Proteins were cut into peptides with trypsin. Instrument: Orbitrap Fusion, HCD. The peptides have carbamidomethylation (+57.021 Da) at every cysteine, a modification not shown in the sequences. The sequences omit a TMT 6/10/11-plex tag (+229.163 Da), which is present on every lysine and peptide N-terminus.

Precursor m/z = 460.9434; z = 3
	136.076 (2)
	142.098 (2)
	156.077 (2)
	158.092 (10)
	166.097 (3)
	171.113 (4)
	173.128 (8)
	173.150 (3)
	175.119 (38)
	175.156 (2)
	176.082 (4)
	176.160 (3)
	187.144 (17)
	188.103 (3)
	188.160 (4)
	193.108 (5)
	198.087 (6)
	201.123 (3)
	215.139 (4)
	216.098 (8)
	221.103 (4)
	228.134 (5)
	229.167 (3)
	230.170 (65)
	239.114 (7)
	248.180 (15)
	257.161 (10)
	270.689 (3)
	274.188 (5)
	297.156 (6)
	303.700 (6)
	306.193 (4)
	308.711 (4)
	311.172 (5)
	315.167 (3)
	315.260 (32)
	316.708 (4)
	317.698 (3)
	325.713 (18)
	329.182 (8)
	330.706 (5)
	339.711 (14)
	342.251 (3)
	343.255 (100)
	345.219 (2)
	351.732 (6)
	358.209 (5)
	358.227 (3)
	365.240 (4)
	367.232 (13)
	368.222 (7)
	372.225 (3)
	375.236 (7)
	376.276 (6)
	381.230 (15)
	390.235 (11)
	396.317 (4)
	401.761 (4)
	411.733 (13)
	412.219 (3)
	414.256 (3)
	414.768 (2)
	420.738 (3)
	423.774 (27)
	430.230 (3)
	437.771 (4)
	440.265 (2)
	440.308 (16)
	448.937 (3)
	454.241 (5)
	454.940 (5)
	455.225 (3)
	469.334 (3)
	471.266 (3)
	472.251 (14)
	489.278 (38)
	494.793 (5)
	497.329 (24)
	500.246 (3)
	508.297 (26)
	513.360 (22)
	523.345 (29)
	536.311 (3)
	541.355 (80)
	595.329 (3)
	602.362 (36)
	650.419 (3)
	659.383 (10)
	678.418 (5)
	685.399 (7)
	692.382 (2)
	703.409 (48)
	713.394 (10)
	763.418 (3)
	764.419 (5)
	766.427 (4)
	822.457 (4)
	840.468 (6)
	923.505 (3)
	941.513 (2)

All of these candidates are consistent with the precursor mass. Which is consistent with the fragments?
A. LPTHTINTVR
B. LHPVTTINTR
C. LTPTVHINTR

The answer is A.

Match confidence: very high
Fragment assignments: {"y1 +R": 175.12, "y2 +V": 274.19, "y3 +T": 375.24, "y4 +N": 489.28, "y5 +I": 602.36, "y6 +T": 703.41, "y7 +H": 840.47, "y7²⁺": 420.74, "y8 +T": 941.51, "y8²⁺": 471.27, "b1 +L": 343.26, "b2 +P": 440.31, "b3 +T": 541.36, "b4 +H": 678.42, "b4²⁺": 339.71, "b5²⁺ +T": 390.24, "y1-NH3": 158.09, "y2-NH3": 257.16, "y3-NH3": 358.21, "y4-NH3": 472.25, "y6-H2O": 685.40, "y7-H2O": 822.46, "y7-H2O²⁺": 411.73, "y8-H2O": 923.51, "b3-H2O": 523.35, "b4-H2O²⁺": 330.71, "b5-H2O²⁺": 381.23, "b6-H2O²⁺": 437.77, "b7-H2O²⁺": 494.79, "a1": 315.26, "a3": 513.36, "a4": 650.42, "precursor-H2O³⁺": 454.94, "internal TV-CO": 173.13, "internal TI-CO": 187.14, "internal NT-CO": 188.10, "internal NT-H2O": 198.09, "internal TV": 201.12, "internal TI": 215.14, "internal NT": 216.10, "internal TH-H2O": 221.10, "internal IN": 228.13, "internal TH": 239.11, "internal NTV-H2O": 297.16, "internal TIN-H2O": 311.17, "internal NTV": 315.17, "internal TIN": 329.18, "internal TINT": 430.23, "tag ion": 230.17}